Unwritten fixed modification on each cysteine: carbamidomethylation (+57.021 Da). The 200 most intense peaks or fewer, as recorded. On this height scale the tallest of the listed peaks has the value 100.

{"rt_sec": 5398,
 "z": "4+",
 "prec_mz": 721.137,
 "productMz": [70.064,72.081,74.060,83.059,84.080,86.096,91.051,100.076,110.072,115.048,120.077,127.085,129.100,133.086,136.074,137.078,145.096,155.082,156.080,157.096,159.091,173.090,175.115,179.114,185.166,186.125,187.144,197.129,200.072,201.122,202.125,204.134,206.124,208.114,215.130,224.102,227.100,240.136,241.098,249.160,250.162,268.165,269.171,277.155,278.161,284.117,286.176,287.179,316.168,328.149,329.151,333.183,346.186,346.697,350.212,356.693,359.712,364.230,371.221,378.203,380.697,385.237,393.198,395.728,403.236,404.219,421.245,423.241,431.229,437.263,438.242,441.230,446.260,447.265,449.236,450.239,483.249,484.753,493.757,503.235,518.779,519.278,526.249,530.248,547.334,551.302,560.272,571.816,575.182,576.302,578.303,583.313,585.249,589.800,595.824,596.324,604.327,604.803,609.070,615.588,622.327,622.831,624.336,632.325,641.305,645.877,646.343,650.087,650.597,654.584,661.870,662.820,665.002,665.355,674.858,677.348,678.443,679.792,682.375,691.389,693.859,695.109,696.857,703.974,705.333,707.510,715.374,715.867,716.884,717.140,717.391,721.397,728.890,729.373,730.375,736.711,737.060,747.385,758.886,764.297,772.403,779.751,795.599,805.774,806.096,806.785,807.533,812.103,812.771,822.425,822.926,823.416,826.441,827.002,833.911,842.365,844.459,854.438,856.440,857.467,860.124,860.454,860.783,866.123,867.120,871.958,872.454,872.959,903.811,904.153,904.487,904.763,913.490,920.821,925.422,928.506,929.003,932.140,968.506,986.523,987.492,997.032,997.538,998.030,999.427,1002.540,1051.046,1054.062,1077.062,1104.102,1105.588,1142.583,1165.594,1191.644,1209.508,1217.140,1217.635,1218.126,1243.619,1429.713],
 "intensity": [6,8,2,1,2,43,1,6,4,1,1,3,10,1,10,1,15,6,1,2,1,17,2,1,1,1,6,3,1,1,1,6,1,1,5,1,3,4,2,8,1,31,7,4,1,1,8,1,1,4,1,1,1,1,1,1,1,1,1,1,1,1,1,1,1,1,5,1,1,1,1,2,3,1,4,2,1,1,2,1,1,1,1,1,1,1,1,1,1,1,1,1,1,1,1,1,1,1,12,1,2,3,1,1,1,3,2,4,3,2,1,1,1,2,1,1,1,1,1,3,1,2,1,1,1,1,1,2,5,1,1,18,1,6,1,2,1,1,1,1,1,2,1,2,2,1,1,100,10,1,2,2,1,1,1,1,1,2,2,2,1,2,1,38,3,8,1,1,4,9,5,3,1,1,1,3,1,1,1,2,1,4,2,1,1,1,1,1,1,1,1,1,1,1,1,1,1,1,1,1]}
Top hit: ATLYPETIHIVTLADTGVEKPADLEGK [99%]
Modifications: none; Bonds covered: 18 of 26; Protein's organism: Haloferax mediterranei; Precursor neutral mass: 2880.519 Da; Residues the ladder does not order: A1-T2, P5-E6, T7-I8, T12-L13, A14-D15, G17-V18, A22-D23, L24-E25
Annotation: immonium P at 70.064, immonium V at 72.081, y1^2 at 74.060, immonium K-NH3 at 84.080, immonium L/I at 86.096, immonium H at 110.072, y1-H2O at 129.100, immonium Y at 136.074, immonium Y+i at 137.078, a2 at 145.096, b2-H2O at 155.082, internal-GV at 157.096, b2 at 173.090, y2-H2O at 186.125, internal-VT at 201.122, y2 at 204.134, internal-PE at 227.100, internal-LY-CO at 249.160, internal-LY-CO+i at 250.162, b3-H2O at 268.165, b3-H2O+i at 269.171, internal-LY at 277.155, internal-LY+i at 278.161, b3 at 286.176, b3+i at 287.179, internal-PET at 328.149, internal-PET+i at 329.151, internal-IHI at 364.230, internal-TLY at 378.203, a4 at 421.245, b4-H2O at 431.229, internal-PETI at 441.230, y4 at 446.260, y4+i at 447.265, b4 at 449.236, b4+i at 450.239, y9-H2O^2 at 484.753, y9^2 at 493.757, internal-PADLE at 526.249, y12^2 at 622.327, y6 at 632.325, p-NH3^4 at 716.884, p-NH3^4+i at 717.140, p-NH3^4+2i at 717.391, y7 at 729.373, y7+i at 730.375, b23^3 at 812.771, y16^2 at 822.425, y16^2+i at 822.926, y8 at 857.467, y24^3 at 866.123, y17^2 at 871.958, y17^2+i at 872.454, y17^2+2i at 872.959, y25^3 at 903.811, y25^3+i at 904.153, y25^3+2i at 904.487, y18^2 at 928.506, y18^2+i at 929.003, y9-H2O at 968.506, y9 at 986.523, y19^2 at 997.032, y19^2+i at 997.538, b20^2 at 1077.062, y21^2 at 1104.102, y11 at 1142.583, y23^2 at 1217.140, y23^2+i at 1217.635, y23^2+2i at 1218.126, y14 at 1429.713

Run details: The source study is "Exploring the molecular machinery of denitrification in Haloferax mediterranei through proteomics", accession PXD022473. The sample was obtained from Haloferax mediterranei ATCC 33500. Enzyme: trypsin. Acquired with CID fragmentation.